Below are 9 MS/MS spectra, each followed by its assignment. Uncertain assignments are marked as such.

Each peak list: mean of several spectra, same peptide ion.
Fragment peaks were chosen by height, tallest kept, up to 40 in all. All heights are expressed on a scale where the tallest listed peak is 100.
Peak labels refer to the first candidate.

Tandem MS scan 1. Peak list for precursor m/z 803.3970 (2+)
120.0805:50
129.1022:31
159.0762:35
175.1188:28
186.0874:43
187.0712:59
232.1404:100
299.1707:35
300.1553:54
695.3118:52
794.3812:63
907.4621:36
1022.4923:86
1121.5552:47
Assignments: 175.1188 = y1, 232.1404 = y2, 695.3118 = y6, 794.3812 = y7, 907.4621 = y8, 1022.4923 = y9, 1121.5552 = y10, 187.0712 = b2, 300.1553 = b3, 159.0762 = a2, 186.0874 = int GQ, 299.1707 = int LGQ
Sequence: DALGQVDIVANYN[Deamidated]GR (confidence 0.98)
Backbone bonds with an ion: 9 of 14; Species: Escherichia coli

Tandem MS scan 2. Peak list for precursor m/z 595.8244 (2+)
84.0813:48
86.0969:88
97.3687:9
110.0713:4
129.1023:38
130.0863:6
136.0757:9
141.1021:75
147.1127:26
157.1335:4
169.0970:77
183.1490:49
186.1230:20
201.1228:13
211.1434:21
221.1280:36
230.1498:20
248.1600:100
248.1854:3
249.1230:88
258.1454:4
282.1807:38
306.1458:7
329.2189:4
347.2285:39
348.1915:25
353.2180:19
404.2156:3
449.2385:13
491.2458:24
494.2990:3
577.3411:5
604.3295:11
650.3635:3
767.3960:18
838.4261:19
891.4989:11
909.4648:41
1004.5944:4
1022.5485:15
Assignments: 147.1127 = y1, 404.2156 = y3, 491.2458 = y4, 604.3295 = y5, 767.3960 = y6, 838.4261 = y7, 909.4648 = y8, 1022.5485 = y9, 169.0970 = b2, 282.1807 = b3, 353.2180 = b4, 129.1023 = y1-H2O, 130.0863 = y1-NH3, 258.1454 = y2-H2O, 141.1021 = a2, 183.1490 = int PI-CO, 201.1228 = int IS, 211.1434 = int PI, 306.1458 = int AAY, 348.1915 = int AYI, 84.0813 = imm K-NH3, 86.0969 = imm L/I, 136.0757 = imm Y
Sequence: APIAAYISQEK (confidence 0.99)
Backbone bonds with an ion: 8 of 10; Species: Escherichia coli

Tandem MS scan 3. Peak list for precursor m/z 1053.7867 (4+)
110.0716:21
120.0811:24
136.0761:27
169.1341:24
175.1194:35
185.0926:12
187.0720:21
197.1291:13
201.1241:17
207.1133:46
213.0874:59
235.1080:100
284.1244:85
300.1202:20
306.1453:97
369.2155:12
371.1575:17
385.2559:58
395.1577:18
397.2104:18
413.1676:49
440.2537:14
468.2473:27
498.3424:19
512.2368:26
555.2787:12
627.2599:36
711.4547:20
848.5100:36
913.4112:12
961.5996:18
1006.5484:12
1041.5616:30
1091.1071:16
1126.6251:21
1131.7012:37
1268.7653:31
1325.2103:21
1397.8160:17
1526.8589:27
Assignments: 175.1194 = y1, 385.2559 = y3, 498.3424 = y4, 711.4547 = y6, 848.5100 = y7, 961.5996 = y8, 1131.7012 = y10, 1268.7653 = y11, 1397.8160 = y12, 1526.8589 = y13, 1041.5616 = y18++, 1091.1071 = y19++, 1126.6251 = y20++, 235.1080 = b2, 306.1453 = b3, 207.1133 = a2, 185.0926 = int SP, 187.0720 = int DA, 201.1241 = int IS, 213.0874 = int PD, 284.1244 = int PDA, 300.1202 = int SPD, 371.1575 = int SPDA, 397.2104 = int PDAL, 413.1676 = int PDAE, 468.2473 = int PDALA, 512.2368 = int PDAEV, 627.2599 = int PDAEVD, 110.0716 = imm H, 120.0811 = imm F, 136.0761 = imm Y
Sequence: AYAFPDAEVDAVDISPDALAVAEQNIEEHGLIHNVIPIR (confidence 0.90)
Backbone bonds with an ion: 15 of 38; Species: Escherichia coli

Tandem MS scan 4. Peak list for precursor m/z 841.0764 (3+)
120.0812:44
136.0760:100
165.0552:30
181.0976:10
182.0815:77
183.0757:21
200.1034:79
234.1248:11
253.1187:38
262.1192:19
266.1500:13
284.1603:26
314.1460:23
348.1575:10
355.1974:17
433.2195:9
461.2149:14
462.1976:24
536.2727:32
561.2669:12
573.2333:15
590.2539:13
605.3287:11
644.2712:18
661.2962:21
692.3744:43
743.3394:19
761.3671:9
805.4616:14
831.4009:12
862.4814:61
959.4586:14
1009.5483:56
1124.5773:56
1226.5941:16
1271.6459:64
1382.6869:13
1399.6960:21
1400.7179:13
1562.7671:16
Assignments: 182.0815 = y1, 253.1187 = y2, 536.2727 = y5, 692.3744 = y6, 805.4616 = y7, 862.4814 = y8, 1009.5483 = y9, 1124.5773 = y10, 1271.6459 = y11, 1399.6960 = y12, 1562.7671 = y13, 200.1034 = b2, 314.1460 = b3, 461.2149 = b4, 590.2539 = b5, 661.2962 = b6, 831.4009 = b8, 959.4586 = b9, 1382.6869 = y12-NH3, 183.0757 = b2-NH3, 573.2333 = b5-NH3, 644.2712 = b6-NH3, 743.3394 = b7-NH3, 433.2195 = a4, 234.1248 = int NF-CO, 262.1192 = int NF, 266.1500 = int PSV-H2O, 284.1603 = int PSV, 348.1575 = int FEA, 355.1974 = int PSVA, 462.1976 = int NFEA, 120.0812 = imm F, 136.0760 = imm Y, 1400.7179 = y12 isotope
Sequence: AQNFEAVAQYQFDFGLRPSVAY (confidence 0.99)
Backbone bonds with an ion: 17 of 21; Species: Escherichia coli

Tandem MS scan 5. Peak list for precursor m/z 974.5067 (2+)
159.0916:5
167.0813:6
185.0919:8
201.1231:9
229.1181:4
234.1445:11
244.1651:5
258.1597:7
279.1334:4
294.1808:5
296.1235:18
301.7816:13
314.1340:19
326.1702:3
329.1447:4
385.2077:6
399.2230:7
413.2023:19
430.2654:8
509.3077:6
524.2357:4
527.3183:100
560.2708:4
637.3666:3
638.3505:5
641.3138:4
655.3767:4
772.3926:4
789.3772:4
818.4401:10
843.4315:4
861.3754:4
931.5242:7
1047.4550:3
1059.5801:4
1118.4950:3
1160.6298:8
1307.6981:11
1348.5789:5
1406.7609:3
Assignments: 234.1445 = y2, 430.2654 = y4, 527.3183 = y5, 655.3767 = y6, 818.4401 = y7, 931.5242 = y8, 1059.5801 = y9, 1160.6298 = y10, 1307.6981 = y11, 1406.7609 = y12, 229.1181 = b2, 326.1702 = b3, 413.2023 = b4, 641.3138 = b6, 509.3077 = y5-H2O, 637.3666 = y6-H2O, 638.3505 = y6-NH3, 524.2357 = b5-H2O, 201.1231 = a2, 385.2077 = a4, 167.0813 = int PS-H2O, 185.0919 = int PS, 294.1808 = int PPV, 296.1235 = int PSE-H2O, 314.1340 = int PSE, 560.2708 = int PSEVF
Sequence: DLPSEVFTQIYQPPVSK (confidence 0.99)
Backbone bonds with an ion: 13 of 16; Species: Escherichia coli

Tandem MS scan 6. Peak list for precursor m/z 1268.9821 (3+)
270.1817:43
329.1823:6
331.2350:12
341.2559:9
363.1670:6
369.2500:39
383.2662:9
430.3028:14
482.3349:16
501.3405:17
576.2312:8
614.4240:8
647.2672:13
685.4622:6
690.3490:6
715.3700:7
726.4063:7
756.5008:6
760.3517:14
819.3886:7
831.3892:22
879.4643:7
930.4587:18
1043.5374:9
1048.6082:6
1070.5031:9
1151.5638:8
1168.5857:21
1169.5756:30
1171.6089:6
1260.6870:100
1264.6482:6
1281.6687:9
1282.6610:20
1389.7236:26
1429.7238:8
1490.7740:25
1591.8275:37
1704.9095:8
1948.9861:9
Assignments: 331.2350 = y3, 430.3028 = y4, 501.3405 = y5, 614.4240 = y6, 685.4622 = y7, 756.5008 = y8, 1048.6082 = y10, 1260.6870 = y12, 1389.7236 = y13, 1490.7740 = y14, 1591.8275 = y15, 1704.9095 = y16, 1948.9861 = y18, 270.1817 = b3, 369.2500 = b4, 482.3349 = b5, 726.4063 = b7, 1070.5031 = b10, 1169.5756 = b11, 1282.6610 = b12, 1429.7238 = b13, 1151.5638 = b11-H2O, 1264.6482 = b12-H2O, 341.2559 = a4, 329.1823 = int SQL, 363.1670 = int FSQ, 576.2312 = int PDYEA, 647.2672 = int PDYEAA
Sequence: AVVVIDENDN[Deamidated]VIFSQLVDEITTEPDYEAALAVLKA (confidence 0.65) or AVVVIDEN[Deamidated]DNVIFSQLVDEITTEPDYEAALAVLKA (confidence 0.35)
The doubt is over which residue is modified.
Species: Escherichia coli

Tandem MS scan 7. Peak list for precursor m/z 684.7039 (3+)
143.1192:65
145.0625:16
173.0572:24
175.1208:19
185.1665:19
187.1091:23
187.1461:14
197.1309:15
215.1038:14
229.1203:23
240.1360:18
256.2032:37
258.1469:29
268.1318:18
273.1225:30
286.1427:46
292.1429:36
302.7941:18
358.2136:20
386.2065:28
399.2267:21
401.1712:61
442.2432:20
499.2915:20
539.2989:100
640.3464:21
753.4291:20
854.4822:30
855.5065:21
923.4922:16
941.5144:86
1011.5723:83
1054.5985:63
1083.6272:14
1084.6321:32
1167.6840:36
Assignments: 442.2432 = y4, 539.2989 = y5, 640.3464 = y6, 753.4291 = y7, 854.4822 = y8, 941.5144 = y9, 1054.5985 = y10, 1167.6840 = y11, 173.0572 = b2, 286.1427 = b3, 401.1712 = b4, 187.1091 = y2-NH3, 268.1318 = b3-H2O, 145.0625 = a2, 258.1469 = a3, 215.1038 = int DV, 229.1203 = int LD, 273.1225 = int GSQ, 386.2065 = int GSQL
Sequence: DGLDVGSQLLLSTLTPHTKG (confidence 0.99)
Backbone bonds with an ion: 11 of 19; Species: Escherichia coli

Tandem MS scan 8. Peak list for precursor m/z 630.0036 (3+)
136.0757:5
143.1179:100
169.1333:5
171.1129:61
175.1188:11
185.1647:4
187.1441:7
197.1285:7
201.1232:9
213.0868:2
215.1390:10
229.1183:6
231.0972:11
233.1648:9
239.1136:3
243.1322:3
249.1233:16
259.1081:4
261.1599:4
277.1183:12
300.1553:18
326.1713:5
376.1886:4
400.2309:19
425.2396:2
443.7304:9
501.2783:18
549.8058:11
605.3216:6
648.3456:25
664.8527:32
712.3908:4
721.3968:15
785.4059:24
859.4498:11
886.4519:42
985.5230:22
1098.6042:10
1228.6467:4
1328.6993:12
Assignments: 175.1188 = y1, 400.2309 = y3, 501.2783 = y4, 648.3456 = y5, 785.4059 = y6, 886.4519 = y7, 443.7304 = y7++, 985.5230 = y8, 1098.6042 = y9, 549.8058 = y9++, 1328.6993 = y11, 664.8527 = y11++, 721.3968 = y12++, 859.4498 = y14++, 171.1129 = b2, 300.1553 = b3, 605.3216 = y10-H2O++, 712.3908 = y12-H2O++, 143.1179 = a2, 187.1441 = int LT-CO, 197.1285 = int LT-H2O, 201.1232 = int VT, 213.0868 = int TE-H2O, 215.1390 = int LT, 229.1183 = int VE, 231.0972 = int TE, 233.1648 = int FL-CO, 239.1136 = int TH, 243.1322 = int EL, 249.1233 = int FT, 259.1081 = int EF-H2O, 261.1599 = int FL, 277.1183 = int EF, 376.1886 = int VEF
Sequence: AVEFLTELVTHFTPQR (confidence 0.99)
Backbone bonds with an ion: 12 of 15; Species: Escherichia coli

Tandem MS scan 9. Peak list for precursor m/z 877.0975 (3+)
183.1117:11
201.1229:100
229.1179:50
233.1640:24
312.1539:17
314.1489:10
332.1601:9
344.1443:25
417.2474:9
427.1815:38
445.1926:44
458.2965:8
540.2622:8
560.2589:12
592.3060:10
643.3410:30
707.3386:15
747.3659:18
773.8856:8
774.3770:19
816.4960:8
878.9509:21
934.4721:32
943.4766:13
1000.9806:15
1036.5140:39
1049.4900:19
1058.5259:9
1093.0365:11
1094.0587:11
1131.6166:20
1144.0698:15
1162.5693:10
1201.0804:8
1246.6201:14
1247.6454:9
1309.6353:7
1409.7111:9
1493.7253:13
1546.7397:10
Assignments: 816.4960 = y7, 1131.6166 = y9, 1246.6201 = y10, 1409.7111 = y11, 1546.7397 = y12, 773.8856 = y12++, 878.9509 = y14++, 943.4766 = y15++, 1000.9806 = y16++, 1036.5140 = y17++, 1093.0365 = y18++, 1201.0804 = y20++, 229.1179 = b2, 344.1443 = b3, 445.1926 = b4, 934.4721 = y15-H2O++, 427.1815 = b4-H2O, 540.2622 = b5-H2O, 201.1229 = a2
Sequence: DLDTIAN[Deamidated]EPLHYDWEALRESIK (confidence 0.99)
Backbone bonds with an ion: 12 of 21; Species: Escherichia coli

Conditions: The material is from Escherichia coli. The method of fragmentation was HCD.